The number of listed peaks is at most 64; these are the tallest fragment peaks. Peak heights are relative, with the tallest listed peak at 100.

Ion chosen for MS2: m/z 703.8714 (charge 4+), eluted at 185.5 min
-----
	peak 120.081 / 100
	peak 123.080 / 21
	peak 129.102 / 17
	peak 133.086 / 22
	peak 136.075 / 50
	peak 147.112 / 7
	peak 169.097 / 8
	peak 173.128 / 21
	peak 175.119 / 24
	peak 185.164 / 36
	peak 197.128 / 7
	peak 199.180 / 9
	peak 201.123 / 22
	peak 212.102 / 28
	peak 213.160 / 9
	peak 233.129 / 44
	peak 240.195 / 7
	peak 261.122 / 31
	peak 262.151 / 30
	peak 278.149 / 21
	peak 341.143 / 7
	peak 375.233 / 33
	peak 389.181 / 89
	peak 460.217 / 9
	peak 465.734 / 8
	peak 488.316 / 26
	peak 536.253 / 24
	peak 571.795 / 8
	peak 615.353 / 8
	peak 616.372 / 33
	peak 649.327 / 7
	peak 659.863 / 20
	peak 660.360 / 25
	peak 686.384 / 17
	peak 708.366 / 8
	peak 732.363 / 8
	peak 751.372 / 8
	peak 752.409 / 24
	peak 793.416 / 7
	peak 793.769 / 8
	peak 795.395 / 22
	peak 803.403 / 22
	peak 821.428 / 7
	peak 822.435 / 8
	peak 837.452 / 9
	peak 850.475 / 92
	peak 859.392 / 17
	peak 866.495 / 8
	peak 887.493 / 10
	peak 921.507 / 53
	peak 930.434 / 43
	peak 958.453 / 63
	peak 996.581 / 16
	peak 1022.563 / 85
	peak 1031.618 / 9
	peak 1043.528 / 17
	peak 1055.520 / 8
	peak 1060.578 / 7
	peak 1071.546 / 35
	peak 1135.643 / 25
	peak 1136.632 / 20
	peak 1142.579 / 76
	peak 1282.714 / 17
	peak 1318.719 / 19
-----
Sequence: VITEHTNYLAPYQFLTAFSQLISR
Confidence: confident, 99%
Monoisotopic mass: 2811.4596 Da | Mass error: -1.1 ppm | Share of listed intensity explained: 69% | Organism: Homo sapiens | Residues whose order the peaks leave open: V1-I2, T3-N7, P11-Q13
Ion assignments: 175.119 = y1; 262.151 = y2; 375.233 = y3; 488.316 = y4; 616.372 = y5; 850.475 = y7; 921.507 = y8; 1022.563 = y9; 1135.643 = y10; 1282.714 = y11; 213.160 = b2; 795.395 = b7; 958.453 = b8; 1071.546 = b9; 1142.579 = b10; 571.795 = b10^2; 1055.520 = b18^2; 686.384 = y6-NH3; 185.164 = a2; 169.097 = int(AP); 173.128 = int(IS-CO); 201.123 = int(IS); 233.129 = int(PY-CO); 261.122 = int(PY); 389.181 = int(PYQ); 460.217 = int(APYQ); 536.253 = int(PYQF); 120.081 = immonium F; 136.075 = immonium Y

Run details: Sample: Homo sapiens. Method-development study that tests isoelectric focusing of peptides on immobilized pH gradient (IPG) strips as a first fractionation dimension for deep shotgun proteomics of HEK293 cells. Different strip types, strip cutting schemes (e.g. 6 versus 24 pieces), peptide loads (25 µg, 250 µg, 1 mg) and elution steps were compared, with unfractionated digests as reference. Proteins were subjected to digestion with trypsin. Fragmentation | HCD.